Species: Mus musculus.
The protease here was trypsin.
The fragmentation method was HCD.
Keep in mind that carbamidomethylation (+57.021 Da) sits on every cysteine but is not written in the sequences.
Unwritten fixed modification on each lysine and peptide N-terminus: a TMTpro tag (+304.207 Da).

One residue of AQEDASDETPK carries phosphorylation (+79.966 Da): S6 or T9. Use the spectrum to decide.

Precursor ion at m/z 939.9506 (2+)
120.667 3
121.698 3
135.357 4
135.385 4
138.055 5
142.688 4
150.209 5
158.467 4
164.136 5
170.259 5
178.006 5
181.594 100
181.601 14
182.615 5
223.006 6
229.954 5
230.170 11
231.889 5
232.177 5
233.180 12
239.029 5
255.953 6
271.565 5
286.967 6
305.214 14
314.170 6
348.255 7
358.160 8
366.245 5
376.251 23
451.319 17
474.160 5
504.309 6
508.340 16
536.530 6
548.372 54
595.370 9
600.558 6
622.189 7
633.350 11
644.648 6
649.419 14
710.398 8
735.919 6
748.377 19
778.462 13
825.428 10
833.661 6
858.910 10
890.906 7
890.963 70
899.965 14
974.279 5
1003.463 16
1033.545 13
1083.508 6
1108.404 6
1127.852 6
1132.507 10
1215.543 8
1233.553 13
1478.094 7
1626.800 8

y3 at 649.419 and y4 at 778.462 will fit S6 but will not fit T9. It sits on S6: AQEDAS(ph)DETPK.

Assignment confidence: near certain, 99%
Peak identities:
* 305.214 = intact tag
* 348.255 = a1
* 376.251 = b1
* 451.319 = y1
* 504.309 = b2
* 548.372 = y2
* 633.350 = b3
* 649.419 = y3
* 748.377 = b4
* 778.462 = y4
* 890.963 = parent-H3PO4 2+
* 1003.463 = b7-H3PO4
* 1033.545 = y7-H3PO4
* 1132.507 = b8-H3PO4
* 1233.553 = b9-H3PO4